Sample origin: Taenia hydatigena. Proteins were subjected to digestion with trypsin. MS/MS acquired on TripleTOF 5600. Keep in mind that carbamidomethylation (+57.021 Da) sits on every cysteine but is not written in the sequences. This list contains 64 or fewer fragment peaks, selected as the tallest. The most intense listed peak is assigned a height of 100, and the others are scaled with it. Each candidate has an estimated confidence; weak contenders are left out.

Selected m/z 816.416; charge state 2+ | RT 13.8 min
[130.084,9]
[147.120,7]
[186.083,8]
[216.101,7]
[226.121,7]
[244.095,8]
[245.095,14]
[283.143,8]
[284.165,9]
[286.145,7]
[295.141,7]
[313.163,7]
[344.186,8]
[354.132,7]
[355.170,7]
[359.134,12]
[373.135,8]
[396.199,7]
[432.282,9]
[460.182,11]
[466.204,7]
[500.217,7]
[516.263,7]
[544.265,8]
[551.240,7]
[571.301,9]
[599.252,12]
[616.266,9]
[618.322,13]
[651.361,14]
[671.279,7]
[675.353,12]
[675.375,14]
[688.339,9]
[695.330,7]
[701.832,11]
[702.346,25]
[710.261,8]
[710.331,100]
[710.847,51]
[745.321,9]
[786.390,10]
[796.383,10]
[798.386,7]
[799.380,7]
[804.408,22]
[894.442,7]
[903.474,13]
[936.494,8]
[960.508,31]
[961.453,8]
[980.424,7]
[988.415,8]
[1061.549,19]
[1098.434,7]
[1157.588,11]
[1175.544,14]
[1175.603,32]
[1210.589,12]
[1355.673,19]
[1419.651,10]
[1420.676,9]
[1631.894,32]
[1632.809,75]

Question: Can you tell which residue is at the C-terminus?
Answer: Lysine, written K.

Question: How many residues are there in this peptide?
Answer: Peptide length = 16 residues.

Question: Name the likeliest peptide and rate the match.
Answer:
1. VLPM(ox)NTGVEGGETALK, probability 0.98

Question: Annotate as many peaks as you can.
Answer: 130.084 y1-NH3, 244.095 int. EGG, 373.135 int. EGGE, 432.282 y4, 571.301 b5, 675.375 y7, 701.832 y14-NH3(2+), 710.331 y14(2+), 786.390 y8-H2O, 804.408 y8, 903.474 y9, 960.508 y10, 1061.549 y11, 1157.588 y12-H2O, 1175.603 y12, 1419.651 y14

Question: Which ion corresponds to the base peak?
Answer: Peak at m/z 710.331, assigned y14(2+): the last 14 residues (PMNTGVEGGETALK), charge 2+.

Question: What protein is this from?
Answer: Ornithine aminotransferase (TcWFU_007033, A0ABR4QLK6, Taenia crassiceps), residues 79 to 94; number of other genes with the same peptide: 1.

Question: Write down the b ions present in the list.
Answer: b5.

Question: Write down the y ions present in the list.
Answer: y4, y7, y8, y9, y10, y11, y12 and y14.